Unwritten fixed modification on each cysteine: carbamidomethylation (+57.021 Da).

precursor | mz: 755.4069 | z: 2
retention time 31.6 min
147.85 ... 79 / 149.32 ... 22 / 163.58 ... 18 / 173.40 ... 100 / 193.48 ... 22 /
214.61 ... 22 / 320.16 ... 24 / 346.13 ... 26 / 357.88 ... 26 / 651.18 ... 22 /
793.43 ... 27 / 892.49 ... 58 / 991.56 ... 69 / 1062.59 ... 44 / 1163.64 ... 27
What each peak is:
- y(9), 991.56
- y(8), 892.49
- y(10), 1062.59
- y(11), 1163.64
- internal GYV, 320.16
Peptide call: FAQTAVVLEGGYVR [very likely, 90%]
PTMs: none
Molecular formula: C69H108N18O20
Theoretical neutral mass: 1508.7987 Da
Precursor error: +0.3 ppm
Backbone bonds with an ion: 4 of 13
Protein: High-affinity branched-chain amino acid transport ATP-binding protein LivF (livF4, A0A0D8FT04)
Species: Ferrimicrobium acidiphilum
Residues whose order the peaks leave open: F1-Q3, V7-R14

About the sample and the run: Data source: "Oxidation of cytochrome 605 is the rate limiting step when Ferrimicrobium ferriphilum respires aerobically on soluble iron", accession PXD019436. The sample analysed here came from Ferrimicrobium acidiphilum DSM 19497. The sample: run type: fraction series; strain: DSM 19497; material: cells; fraction: basic reverse phase fraction 12. Enzyme used for proteolysis: trypsin. The measurements used Orbitrap Fusion as the mass spectrometer and HCD for fragmentation.